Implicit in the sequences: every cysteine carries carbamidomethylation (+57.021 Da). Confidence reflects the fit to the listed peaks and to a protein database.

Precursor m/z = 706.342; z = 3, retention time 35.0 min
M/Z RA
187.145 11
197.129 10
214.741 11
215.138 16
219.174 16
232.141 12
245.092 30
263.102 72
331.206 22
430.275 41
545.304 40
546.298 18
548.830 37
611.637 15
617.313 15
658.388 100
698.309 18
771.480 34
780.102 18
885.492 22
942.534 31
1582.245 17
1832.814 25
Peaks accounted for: 187.15 -> a2, 197.13 -> b2-H2O, 215.14 -> b2, 232.14 -> y2, 331.21 -> y3, 430.28 -> y4, 545.30 -> y5, 658.39 -> y6, 771.48 -> y7, 942.53 -> y9
Ranking:
  ITANSFSM(ox)CFGNIIDVVGR: 90%
PTMs: oxidation on M8
Calculated mass: 2116.0081 Da
Matched intensity: 50%
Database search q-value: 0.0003
Residues the ladder does not order: I1-T2, A3-F10, G11-N12, G18-R19

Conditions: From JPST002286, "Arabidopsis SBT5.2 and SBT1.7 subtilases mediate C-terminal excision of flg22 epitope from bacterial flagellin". Sample conditions: organism: Arabidopsis thaliana; strain: Columbia; material: native 2D gel piece of submerged culture medium; genotype: wild type; medium: B5 liquid medium with 1% sucrose; extract: in-gel Lys-C/trypsin digest. The enzyme used for digestion was trypsin. The measurements used Q Exactive as the mass spectrometer and HCD for fragmentation.